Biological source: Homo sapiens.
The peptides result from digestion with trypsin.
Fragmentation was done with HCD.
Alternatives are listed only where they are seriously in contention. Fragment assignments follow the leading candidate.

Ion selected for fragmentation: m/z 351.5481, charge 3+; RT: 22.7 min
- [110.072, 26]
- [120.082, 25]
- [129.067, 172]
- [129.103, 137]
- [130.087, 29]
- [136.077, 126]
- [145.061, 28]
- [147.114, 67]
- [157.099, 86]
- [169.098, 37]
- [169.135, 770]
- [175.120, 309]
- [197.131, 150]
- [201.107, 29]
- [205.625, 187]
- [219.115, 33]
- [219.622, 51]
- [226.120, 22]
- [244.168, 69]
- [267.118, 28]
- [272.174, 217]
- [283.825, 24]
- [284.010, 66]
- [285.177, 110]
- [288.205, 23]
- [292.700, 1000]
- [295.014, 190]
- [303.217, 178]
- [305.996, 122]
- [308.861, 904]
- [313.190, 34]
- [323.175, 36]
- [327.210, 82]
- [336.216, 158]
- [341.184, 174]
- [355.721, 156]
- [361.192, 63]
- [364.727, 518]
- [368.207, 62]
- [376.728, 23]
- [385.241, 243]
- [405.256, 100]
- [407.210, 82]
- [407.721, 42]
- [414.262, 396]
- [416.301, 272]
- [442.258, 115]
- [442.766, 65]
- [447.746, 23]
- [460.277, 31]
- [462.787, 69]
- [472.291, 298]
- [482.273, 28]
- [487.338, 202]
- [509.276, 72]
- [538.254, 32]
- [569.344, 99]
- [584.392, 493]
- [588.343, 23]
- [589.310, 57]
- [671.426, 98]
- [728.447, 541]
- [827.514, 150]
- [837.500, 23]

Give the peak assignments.
175.120 -> y1 +R, 303.217 -> y2 +K, 416.301 -> y3 +L, 487.338 -> y4 +A, 584.392 -> y5 +P, 292.700 -> y5++, 671.426 -> y6 +S, 336.216 -> y6++, 728.447 -> y7 +G, 364.727 -> y7++, 827.514 -> y8 +V, 414.262 -> y8++, 462.787 -> y9++ +P, 308.861 -> y9+++, 129.067 -> b2 +GA, 226.120 -> b3 +P, 327.210 -> y6-H2O++, 355.721 -> y7-H2O++, 405.256 -> y8-H2O++, 129.103 -> internal-VG-CO, 145.061 -> internal-GS, 157.099 -> internal-VG, 169.098 -> internal-AP, 169.135 -> internal-PV-CO, 197.131 -> internal-PV, 341.184 -> internal-PVGS, 509.276 -> internal-PVGSPA

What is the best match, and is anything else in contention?
GAPVGSPALKR
Chance of being right: 0.99